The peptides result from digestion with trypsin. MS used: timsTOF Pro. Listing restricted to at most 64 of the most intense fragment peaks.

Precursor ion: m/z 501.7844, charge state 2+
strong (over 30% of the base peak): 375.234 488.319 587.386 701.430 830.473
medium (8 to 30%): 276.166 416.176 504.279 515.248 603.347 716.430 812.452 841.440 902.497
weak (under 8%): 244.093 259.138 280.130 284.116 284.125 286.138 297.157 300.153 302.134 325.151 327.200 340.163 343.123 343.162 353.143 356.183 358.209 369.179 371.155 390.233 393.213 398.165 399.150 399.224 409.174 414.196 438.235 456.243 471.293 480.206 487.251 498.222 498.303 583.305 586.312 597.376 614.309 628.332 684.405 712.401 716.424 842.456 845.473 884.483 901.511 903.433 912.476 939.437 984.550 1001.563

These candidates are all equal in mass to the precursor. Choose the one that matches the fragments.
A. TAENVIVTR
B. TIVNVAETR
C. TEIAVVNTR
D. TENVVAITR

Option: A; peptide: TAENVIVTR.

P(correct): 99%
Interpreted peaks: 244.093 int(EN) | 259.138 y2-NH3 | 276.166 y2 | 284.125 b3-H2O | 302.134 b3 | 325.151 int(ENV-H2O) | 327.200 int(NVI) | 343.162 int(ENV) | 358.209 y3-NH3 | 375.234 y3 | 398.165 b4-H2O | 399.150 b4-NH3 | 414.196 int(AENV) | 416.176 b4 | 456.243 int(ENVI) | 471.293 y4-NH3 | 487.251 a5 | 488.319 y4 | 498.222 b5-NH3 | 515.248 b5 | 587.386 y5 | 628.332 b6 | 684.405 y6-NH3 | 701.430 y6 | 830.473 y7 | 884.483 y8-NH3 | 901.511 y8
Probable second peptide in the scan: VGEIVNGSVK [z=2] - 286.138 b3 | 390.233 y4 | 399.224 b4 | 504.279 y5 | 603.347 y6 | 716.430 y7 | 845.473 y8 | 902.497 y9